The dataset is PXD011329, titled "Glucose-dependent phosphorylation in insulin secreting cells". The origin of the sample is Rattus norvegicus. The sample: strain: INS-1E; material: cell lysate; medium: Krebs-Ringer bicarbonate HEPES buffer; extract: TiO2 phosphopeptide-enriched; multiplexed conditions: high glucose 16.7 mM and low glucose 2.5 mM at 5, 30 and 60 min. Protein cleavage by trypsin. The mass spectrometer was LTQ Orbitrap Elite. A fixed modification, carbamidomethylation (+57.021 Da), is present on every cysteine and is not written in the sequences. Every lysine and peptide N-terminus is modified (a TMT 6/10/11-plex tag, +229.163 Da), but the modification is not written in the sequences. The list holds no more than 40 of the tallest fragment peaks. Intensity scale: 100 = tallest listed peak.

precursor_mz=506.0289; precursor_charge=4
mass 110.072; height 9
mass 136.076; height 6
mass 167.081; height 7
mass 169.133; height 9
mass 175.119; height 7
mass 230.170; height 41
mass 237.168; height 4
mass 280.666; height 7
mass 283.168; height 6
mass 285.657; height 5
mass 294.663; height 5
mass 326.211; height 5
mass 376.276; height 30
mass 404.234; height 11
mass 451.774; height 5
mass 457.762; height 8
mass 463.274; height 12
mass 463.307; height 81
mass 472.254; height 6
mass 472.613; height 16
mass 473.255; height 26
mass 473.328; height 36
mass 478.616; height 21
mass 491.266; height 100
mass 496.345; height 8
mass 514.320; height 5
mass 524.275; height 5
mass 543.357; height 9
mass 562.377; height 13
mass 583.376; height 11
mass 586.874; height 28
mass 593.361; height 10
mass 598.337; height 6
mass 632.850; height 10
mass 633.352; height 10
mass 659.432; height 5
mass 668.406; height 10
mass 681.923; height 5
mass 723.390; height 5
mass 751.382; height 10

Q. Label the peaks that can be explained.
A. y1 376.276, y2 463.307, y3 562.377, y4 659.432, b2 404.234, b3 491.266, b5 751.382, b7^2 598.337, y6-H3PO4^2 543.357, y7-H3PO4^2 586.874, y8-H3PO4^2 668.406, b3-H2O 473.255, b8-H3PO4^2 632.850, a3 463.274, a5 723.390, Y immonium 136.076, tag ion 230.170, b8-H3PO4^2 iso1 633.352

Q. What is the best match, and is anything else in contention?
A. {"SSSPYSKS[Phospho]PVSK": "confident"}

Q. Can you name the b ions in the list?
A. b2, b3, b5 and b7.

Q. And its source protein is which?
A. Mitochondrial fission regulator (Q7TP73), residues 287 to 298; it is shared, with other genes numbering 1.